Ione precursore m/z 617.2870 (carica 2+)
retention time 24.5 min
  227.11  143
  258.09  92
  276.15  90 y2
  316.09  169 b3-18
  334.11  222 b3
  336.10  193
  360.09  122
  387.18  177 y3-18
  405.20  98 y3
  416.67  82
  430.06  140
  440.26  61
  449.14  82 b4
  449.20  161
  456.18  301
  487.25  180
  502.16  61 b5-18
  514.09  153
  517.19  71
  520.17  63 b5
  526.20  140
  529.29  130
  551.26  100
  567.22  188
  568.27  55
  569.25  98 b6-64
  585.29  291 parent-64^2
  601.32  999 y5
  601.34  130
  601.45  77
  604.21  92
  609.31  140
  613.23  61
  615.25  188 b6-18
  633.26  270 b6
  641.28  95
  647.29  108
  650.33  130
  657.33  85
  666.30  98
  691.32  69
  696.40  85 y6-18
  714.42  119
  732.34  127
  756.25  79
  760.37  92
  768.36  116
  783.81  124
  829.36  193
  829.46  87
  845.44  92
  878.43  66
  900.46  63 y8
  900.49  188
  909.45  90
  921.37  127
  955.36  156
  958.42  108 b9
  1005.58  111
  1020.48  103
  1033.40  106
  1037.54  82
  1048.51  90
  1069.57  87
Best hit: ADM[+15.9949]DALPVEEK (99%)
PTMs: oxidation on M3; Formula: C51H84N12O21S; Calculated monoisotopic mass: 1232.5595 Da; Precursor mass error: -0.0 ppm; Intensity explained: 35%; Bonds covered: 6 of 10; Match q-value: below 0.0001; Protein: N-acyl-L-amino acid amidohydrolase (CCNA_02540, A0A0H3C9C6); Order not fixed by the main ion series: A1-M3, P7-V8, E10-K11

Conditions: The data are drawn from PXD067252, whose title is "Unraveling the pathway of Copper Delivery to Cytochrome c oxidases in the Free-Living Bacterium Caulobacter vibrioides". The sample originates from Caulobacter vibrioides NA1000. Experimental condition: strain: NA1000; material: whole cells. Enzymatic digestion was performed using trypsin. Spectra were acquired on timsTOF Pro.